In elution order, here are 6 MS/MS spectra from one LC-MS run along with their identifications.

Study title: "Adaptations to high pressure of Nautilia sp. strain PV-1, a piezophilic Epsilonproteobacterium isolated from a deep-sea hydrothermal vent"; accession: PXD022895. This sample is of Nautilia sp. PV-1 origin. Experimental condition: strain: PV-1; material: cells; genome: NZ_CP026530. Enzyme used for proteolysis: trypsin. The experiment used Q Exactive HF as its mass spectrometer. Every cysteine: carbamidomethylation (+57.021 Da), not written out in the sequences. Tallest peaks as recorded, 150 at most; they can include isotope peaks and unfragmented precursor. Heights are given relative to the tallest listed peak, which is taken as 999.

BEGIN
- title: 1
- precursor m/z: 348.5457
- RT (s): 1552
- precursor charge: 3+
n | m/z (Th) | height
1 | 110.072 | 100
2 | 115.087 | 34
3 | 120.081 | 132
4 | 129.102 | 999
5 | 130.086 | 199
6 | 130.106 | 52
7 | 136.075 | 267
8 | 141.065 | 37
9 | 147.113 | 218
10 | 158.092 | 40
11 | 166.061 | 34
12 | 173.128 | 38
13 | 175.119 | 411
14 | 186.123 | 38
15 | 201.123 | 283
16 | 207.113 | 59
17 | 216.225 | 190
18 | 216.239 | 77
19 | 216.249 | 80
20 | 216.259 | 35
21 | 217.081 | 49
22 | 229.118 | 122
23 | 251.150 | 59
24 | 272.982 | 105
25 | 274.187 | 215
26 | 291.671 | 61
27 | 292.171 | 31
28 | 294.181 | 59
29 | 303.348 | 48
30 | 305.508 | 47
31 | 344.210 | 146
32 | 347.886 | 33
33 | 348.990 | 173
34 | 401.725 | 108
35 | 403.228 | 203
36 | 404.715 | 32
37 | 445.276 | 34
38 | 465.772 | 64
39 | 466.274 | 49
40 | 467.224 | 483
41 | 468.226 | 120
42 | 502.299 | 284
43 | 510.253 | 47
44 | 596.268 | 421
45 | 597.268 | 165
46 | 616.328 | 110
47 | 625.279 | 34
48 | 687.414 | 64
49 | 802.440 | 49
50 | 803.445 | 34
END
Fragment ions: 158.092 y1-NH3, 175.119 y1, 274.187 y2, 344.210 y6++, 401.725 y7++, 403.228 y3, 465.772 y8++, 466.274 y8++ iso1, 502.299 y4, 687.414 y6, 802.440 y7, 803.445 y7 iso1
First choice: LKDGKVEVR (99%)
Theoretical neutral mass: 1042.6135 Da | Matched intensity: 25% | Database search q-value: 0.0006 | Precursor neutral mass: 1042.615 Da

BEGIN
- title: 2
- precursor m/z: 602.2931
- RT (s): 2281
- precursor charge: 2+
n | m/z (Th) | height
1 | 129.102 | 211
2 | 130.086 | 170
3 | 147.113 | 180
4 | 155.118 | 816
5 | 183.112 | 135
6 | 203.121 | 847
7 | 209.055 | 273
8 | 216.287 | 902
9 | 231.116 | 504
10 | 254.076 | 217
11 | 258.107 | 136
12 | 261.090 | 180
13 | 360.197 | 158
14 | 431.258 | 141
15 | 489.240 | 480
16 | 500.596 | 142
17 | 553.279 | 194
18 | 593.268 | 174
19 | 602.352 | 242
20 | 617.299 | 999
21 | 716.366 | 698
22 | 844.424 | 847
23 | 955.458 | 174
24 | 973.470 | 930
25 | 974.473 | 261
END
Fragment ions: 203.121 a2, 231.116 b2, 258.107 EQ internal, 261.090 ME internal, 360.197 y3, 489.240 y4, 617.299 y5, 716.366 y6, 844.424 y7, 955.458 y8-H2O, 973.470 y8, 974.473 y8 iso1
First choice: VMEQVQEANR (99%)
Theoretical neutral mass: 1202.5714 Da | Matched intensity: 62% | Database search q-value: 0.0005 | Precursor neutral mass: 1202.572 Da

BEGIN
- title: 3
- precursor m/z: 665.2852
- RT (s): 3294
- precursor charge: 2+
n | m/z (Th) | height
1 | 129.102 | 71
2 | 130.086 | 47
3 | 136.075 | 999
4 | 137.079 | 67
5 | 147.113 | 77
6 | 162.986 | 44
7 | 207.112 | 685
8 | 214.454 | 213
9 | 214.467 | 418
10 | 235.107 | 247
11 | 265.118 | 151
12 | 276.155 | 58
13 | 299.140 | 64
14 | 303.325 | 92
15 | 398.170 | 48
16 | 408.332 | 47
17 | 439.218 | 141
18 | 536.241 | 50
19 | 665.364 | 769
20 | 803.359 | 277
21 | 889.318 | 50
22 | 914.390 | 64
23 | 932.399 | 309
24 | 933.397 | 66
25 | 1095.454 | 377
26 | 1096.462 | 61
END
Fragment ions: 129.102 y1-H2O, 130.086 y1-NH3, 136.075 Y immonium, 137.079 Y immonium iso1, 147.113 y1, 207.112 a2, 235.107 b2, 276.155 y2, 398.170 b3, 439.218 y3, 803.359 y6, 914.390 y7-H2O, 932.399 y7, 933.397 y7 iso1, 1095.454 y8, 1096.462 y8 iso1
First choice: AYYESYNYEK (99%)
Theoretical neutral mass: 1328.5561 Da | Matched intensity: 65% | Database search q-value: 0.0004 | Precursor neutral mass: 1328.556 Da

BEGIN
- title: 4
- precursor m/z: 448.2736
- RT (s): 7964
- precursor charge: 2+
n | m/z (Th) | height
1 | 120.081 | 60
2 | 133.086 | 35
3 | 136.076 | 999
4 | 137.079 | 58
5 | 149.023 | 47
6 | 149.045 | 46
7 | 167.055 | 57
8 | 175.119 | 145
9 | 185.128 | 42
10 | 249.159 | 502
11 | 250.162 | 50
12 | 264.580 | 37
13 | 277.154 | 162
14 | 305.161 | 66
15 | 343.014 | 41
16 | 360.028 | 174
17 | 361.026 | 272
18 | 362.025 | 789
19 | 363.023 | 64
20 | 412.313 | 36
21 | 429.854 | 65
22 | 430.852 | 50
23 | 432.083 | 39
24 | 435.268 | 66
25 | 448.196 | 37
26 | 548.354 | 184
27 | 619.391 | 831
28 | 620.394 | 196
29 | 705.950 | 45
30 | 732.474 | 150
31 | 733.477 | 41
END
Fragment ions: 120.081 F immonium, 136.076 Y immonium, 137.079 Y immonium iso1, 175.119 y1, 185.128 LA internal, 249.159 a2, 250.162 a2 iso1, 277.154 b2, 305.161 y2-NH3, 435.268 y3, 548.354 y4, 619.391 y5, 620.394 y5 iso1, 732.474 y6, 733.477 y6 iso1
First choice: YLALLFR (99%)
Theoretical neutral mass: 894.5327 Da | Matched intensity: 66% | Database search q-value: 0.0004 | Precursor neutral mass: 894.533 Da

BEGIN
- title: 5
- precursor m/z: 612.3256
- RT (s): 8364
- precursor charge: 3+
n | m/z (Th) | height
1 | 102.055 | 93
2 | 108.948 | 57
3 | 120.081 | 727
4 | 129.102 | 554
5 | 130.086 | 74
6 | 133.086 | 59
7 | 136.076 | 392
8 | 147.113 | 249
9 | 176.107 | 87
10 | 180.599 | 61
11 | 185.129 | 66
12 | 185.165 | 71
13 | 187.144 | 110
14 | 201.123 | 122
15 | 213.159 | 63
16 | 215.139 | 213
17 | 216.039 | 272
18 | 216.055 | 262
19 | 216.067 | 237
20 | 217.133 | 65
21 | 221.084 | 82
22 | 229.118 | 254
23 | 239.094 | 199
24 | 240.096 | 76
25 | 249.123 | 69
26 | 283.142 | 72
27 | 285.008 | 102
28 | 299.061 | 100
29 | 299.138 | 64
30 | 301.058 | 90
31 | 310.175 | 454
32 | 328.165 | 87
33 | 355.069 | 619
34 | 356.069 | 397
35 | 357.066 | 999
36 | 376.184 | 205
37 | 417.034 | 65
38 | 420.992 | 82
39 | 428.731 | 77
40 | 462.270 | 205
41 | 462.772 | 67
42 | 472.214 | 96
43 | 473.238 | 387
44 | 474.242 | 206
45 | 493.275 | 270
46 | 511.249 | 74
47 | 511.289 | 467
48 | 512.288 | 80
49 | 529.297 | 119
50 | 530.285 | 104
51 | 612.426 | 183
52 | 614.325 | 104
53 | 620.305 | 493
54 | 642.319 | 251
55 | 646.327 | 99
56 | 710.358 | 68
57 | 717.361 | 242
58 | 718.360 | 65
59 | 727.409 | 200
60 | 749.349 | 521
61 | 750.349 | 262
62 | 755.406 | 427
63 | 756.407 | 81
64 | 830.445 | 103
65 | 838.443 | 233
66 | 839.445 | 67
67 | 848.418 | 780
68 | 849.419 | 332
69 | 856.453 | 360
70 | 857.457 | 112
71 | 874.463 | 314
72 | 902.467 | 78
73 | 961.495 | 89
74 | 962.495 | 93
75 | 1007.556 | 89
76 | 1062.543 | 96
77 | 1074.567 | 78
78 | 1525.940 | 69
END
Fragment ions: 102.055 a1, 120.081 F immonium, 129.102 y1-H2O, 130.086 y1-NH3, 136.076 Y immonium, 147.113 y1, 185.165 IV-CO internal, 187.144 TI-CO internal, 201.123 VE-CO internal, 213.159 IV internal, 215.139 TI internal, 229.118 VE internal, 249.123 FT internal, 310.175 y2, 376.184 VEF internal, 428.731 b8-H2O++, 473.238 y3, 474.242 y3 iso1, 511.289 b5-H2O, 512.288 b5-H2O iso1, 529.297 b5, 620.305 y4, 749.349 y5, 750.349 y5 iso1, 755.406 b7-H2O, 756.407 b7-H2O iso1, 848.418 y6, 849.419 y6 iso1, 856.453 b8-H2O, 857.457 b8-H2O iso1, 874.463 b8, 961.495 y7, 962.495 y7 iso1, 1062.543 y8
First choice: EGTKLPFTIVEFYYK (99%)
Theoretical neutral mass: 1833.9553 Da | Matched intensity: 56% | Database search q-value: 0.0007 | Precursor neutral mass: 1833.955 Da

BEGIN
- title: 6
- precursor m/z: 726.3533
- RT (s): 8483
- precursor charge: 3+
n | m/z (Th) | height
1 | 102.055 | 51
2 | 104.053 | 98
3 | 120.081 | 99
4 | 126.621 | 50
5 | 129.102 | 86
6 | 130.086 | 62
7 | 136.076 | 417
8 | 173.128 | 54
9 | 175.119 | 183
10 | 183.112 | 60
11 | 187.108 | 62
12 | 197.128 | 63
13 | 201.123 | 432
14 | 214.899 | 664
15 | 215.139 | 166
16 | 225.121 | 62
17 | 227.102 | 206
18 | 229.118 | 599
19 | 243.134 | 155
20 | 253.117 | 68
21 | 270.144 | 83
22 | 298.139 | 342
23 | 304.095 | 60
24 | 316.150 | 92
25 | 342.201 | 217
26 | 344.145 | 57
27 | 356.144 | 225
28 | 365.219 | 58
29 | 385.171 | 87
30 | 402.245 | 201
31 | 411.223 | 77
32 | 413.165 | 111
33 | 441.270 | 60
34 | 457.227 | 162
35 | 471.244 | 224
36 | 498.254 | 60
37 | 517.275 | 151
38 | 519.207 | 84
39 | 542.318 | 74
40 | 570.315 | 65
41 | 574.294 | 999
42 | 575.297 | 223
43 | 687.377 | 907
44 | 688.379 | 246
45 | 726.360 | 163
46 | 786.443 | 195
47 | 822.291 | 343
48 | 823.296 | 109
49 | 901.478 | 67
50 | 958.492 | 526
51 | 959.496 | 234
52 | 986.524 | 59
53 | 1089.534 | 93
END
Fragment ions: 102.055 E immonium, 104.053 M immonium, 136.076 Y immonium, 175.119 y1, 197.128 VP internal, 201.123 a2, 215.139 EI-CO internal, 225.121 EI-H2O internal, 227.102 PE internal, 229.118 b2, 243.134 EI internal, 304.095 MGD internal, 342.201 b3, 356.144 PEE internal, 402.245 y3, 471.244 b4, 517.275 y4, 519.207 PEEY internal, 542.318 a5, 570.315 b5, 574.294 y5, 575.297 y5 iso1, 687.377 y6, 688.379 y6 iso1, 786.443 y7, 901.478 y8, 958.492 y9, 959.496 y9 iso1, 1089.534 y10
First choice: VEIEVPEEYMGDVIGDINR (99%)
Theoretical neutral mass: 2176.0358 Da | Matched intensity: 70% | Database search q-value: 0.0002 | Precursor neutral mass: 2176.038 Da